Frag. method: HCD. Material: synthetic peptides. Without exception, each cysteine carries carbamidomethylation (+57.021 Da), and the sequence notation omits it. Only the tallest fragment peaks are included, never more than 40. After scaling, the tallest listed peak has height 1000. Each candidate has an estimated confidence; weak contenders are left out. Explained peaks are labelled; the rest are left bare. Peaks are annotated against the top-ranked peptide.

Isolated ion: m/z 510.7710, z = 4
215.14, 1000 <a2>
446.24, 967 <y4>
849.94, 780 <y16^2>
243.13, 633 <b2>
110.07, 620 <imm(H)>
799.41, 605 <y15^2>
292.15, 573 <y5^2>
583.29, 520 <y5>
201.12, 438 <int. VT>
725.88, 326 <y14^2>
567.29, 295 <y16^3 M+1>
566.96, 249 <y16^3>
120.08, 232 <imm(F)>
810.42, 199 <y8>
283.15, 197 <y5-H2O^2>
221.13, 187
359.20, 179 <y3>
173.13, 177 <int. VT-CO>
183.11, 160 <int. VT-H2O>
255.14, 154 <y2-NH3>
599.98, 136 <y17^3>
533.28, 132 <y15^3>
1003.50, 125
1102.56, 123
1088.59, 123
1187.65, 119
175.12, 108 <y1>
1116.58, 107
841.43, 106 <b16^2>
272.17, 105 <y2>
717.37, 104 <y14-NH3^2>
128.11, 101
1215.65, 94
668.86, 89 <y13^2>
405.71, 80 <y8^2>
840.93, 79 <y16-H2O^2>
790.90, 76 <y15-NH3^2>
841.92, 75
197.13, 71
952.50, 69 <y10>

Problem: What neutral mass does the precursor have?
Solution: 2039.055 Da; that is (m/z − 1.00728) times 4.

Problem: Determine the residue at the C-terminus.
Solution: R, that is, arginine.

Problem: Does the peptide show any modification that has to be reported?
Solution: The answer is no.

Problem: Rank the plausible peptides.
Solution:
#1 LEVTFNLRDAAGGLHSSPR, 0.99

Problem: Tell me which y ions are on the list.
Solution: y1, y2, y3, y4, y5, y8, y10, y13, y14, y15, y16 and y17.

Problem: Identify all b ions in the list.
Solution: b2 and b16.

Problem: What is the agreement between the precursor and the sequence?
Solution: Theoretical m/z 510.7710; mass error 0.0 ppm.